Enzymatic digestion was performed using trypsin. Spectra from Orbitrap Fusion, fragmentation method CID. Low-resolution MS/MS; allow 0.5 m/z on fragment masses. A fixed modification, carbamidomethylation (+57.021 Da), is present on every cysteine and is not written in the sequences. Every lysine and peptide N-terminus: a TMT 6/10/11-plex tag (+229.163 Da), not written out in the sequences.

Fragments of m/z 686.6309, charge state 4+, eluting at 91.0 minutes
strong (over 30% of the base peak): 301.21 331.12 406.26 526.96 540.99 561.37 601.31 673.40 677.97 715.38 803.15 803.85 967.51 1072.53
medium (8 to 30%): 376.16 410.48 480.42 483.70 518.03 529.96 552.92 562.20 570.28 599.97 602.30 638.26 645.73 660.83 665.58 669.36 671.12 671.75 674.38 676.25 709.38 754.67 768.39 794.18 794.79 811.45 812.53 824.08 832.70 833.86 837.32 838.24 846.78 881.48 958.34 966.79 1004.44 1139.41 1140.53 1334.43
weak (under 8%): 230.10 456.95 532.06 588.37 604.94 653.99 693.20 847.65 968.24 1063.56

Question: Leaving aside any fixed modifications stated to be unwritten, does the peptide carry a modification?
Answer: Nope.

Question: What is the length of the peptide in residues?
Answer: Residue count: 23.

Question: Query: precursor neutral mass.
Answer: The value is 2742.494 Da, the product of (m/z − 1.00728) and 4.

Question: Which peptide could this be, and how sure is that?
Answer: TPGPPSAQSSPIDAQPATPLPQK 0.99

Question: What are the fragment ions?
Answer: 301.21 y3++; 331.12 b1; 376.16 y1; 406.26 y5++; 456.95 y6++; 540.99 y8++; 601.31 y3; 604.94 y9++; 754.67 y12++; 768.39 b14++; 803.15 y13++; 811.45 y5; 832.70 b15++; 837.32 b7; 846.78 y14++; 966.79 b18++; 1072.53 b20++; 1139.41 b10; 1140.53 b10 isotope

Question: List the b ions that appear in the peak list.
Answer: b1, b7, b10, b14, b15, b18 and b20.

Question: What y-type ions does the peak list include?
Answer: y1, y3, y5, y6, y8, y9, y12, y13 and y14.